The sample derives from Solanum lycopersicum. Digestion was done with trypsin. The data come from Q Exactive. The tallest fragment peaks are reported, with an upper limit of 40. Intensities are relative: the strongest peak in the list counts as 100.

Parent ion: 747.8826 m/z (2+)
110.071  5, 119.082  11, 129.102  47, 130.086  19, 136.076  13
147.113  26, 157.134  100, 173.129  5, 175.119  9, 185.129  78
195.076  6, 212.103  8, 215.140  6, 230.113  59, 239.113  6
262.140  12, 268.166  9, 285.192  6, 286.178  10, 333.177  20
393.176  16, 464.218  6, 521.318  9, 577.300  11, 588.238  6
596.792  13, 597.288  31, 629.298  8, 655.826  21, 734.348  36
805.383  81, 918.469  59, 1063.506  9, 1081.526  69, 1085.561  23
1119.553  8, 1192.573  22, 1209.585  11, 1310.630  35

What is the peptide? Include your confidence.
AITQYIAHTYADK (0.99)

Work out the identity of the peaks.
147.113: y1, 262.140: y2, 333.177: y3, 597.288: y5, 734.348: y6, 805.383: y7, 918.469: y8, 1081.526: y9, 1209.585: y10, 1310.630: y11, 655.826: y11(2+), 185.129: b2, 286.178: b3, 577.300: b5, 129.102: y1-H2O, 130.086: y1-NH3, 1192.573: y10-NH3, 596.792: y10-NH3(2+), 268.166: b3-H2O, 157.134: a2, 212.103: internal TQ-H2O, 215.140: internal IT, 230.113: internal TQ, 239.113: internal HT, 393.176: internal TQY, 110.071: imm. H, 136.076: imm. Y

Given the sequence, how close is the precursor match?
Error in ppm: -0.5 (calculated m/z 747.8830).